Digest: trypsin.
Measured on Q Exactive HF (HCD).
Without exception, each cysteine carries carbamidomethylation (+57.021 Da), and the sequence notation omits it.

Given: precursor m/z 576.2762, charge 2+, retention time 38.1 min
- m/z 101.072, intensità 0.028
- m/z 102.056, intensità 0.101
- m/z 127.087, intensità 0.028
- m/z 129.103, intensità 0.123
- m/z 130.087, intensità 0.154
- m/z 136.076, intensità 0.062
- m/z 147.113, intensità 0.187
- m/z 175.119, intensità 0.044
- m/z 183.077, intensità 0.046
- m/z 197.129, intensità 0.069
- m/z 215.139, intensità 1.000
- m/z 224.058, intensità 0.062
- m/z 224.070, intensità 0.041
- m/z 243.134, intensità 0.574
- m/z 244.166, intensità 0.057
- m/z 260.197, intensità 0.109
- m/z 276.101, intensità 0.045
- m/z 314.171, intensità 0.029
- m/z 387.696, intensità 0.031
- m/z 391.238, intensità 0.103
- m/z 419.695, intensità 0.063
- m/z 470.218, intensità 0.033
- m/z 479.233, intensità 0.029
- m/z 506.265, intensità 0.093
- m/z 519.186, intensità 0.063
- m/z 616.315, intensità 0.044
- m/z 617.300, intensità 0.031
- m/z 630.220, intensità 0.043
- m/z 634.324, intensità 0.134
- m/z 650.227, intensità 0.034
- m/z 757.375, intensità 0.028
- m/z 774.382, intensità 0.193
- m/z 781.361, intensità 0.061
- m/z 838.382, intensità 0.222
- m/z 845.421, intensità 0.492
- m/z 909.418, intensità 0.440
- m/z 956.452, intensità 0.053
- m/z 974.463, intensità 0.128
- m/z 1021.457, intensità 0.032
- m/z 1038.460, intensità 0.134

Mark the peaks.
147.113 -> y1 | 260.197 -> y2 | 391.238 -> y3 | 506.265 -> y4 | 634.324 -> y5 | 781.361 -> y6 | 838.382 -> y7 | 419.695 -> y7++ | 909.418 -> y8 | 1038.460 -> y9 | 243.134 -> b2 | 314.171 -> b3 | 129.103 -> y1-H2O | 130.087 -> y1-NH3 | 616.315 -> y5-H2O | 617.300 -> y5-NH3 | 774.382 -> y7-CH4SO | 387.696 -> y7-CH4SO++ | 845.421 -> y8-CH4SO | 974.463 -> y9-CH4SO | 215.139 -> a2 | 276.101 -> int M(+15.99)Q | 101.072 -> immonium Q | 102.056 -> immonium E

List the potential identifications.
LEAGM(+15.99)QDMLK
How sure: 0.99
Alternatives: none found

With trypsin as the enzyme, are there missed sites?
No site was missed.